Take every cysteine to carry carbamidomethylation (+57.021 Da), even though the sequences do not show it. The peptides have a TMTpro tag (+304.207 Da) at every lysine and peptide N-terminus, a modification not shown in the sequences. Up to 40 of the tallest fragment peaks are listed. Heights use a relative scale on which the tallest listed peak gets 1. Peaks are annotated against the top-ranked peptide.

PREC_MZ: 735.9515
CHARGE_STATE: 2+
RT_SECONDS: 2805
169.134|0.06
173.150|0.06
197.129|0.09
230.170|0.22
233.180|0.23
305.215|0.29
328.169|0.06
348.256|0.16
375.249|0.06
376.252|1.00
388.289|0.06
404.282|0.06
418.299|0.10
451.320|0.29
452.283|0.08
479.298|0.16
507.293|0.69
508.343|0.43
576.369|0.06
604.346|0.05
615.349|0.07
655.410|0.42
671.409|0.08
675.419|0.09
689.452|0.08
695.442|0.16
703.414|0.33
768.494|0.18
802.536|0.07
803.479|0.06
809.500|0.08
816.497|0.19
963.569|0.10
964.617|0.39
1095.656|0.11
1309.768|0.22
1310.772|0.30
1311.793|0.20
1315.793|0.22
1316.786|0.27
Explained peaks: 169.13 [PV-CO internal], 197.13 [PV internal], 305.22 [intact tag], 328.17 [MPV internal], 348.26 [a1], 376.25 [b1], 451.32 [y1], 479.30 [a2], 507.29 [b2], 508.34 [y2], 604.35 [b3], 655.41 [y3], 675.42 [a4], 703.41 [b4], 768.49 [y4], 816.50 [b5], 963.57 [b6], 964.62 [y6], 1095.66 [y7]
Peptide call: AMPVIFGK (confidence 0.99)
Modifications: only the fixed ones
Calculated mass: 1469.8925 Da
Precursor error: -2.8 ppm
Bond coverage: 7 of 7
Observed mass: 1469.888 Da
Specificity: one end was not made by the enzyme

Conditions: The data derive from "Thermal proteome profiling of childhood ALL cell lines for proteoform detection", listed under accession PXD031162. The sample under study is from Homo sapiens. Sample details: material: cells; health: childhood B cell precursor acute lymphoblastic leukemia; extract: soluble protein after heat treatment; fraction: 56. For digestion, trypsin was used. The peptide ions were fragmented by HCD; the mass spectrometer was Q Exactive HF.